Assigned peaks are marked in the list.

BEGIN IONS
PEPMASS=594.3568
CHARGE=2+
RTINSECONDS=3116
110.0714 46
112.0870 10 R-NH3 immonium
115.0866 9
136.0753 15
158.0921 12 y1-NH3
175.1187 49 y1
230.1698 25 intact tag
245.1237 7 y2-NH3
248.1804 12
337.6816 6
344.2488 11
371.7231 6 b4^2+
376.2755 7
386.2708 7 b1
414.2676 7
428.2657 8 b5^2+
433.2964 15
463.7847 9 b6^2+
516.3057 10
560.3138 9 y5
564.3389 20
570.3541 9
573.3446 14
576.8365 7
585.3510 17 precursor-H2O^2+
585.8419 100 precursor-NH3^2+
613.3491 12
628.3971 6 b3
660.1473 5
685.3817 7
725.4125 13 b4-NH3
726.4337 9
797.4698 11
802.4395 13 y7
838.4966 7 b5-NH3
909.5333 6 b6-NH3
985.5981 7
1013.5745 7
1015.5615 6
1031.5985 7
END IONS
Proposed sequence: [TMT6plex]-RLENLASR, probability 99%
Mods: a TMT 6/10/11-plex tag on the N-terminus
Molecular formula: C47[13C]4H91N16[15N]O15
Precursor mass error: +0.5 ppm
Bonds covered: 6 of 7
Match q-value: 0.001
From protein: Unconventional myosin-XVIIIa (Myo18a, Q9JMH9)
Position in protein: 1836-1843
Taxon: Mus musculus

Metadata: Source organism: Mus musculus. Recorded for this sample: material: primary lung fibroblasts; tmt channels: control, hypoosmotic, hyperosmotic, low temperature, high temperature (duplicates) mixed in one run. The proteins had been digested by trypsin. Instrument used: Q Exactive. Fragmentation used: HCD.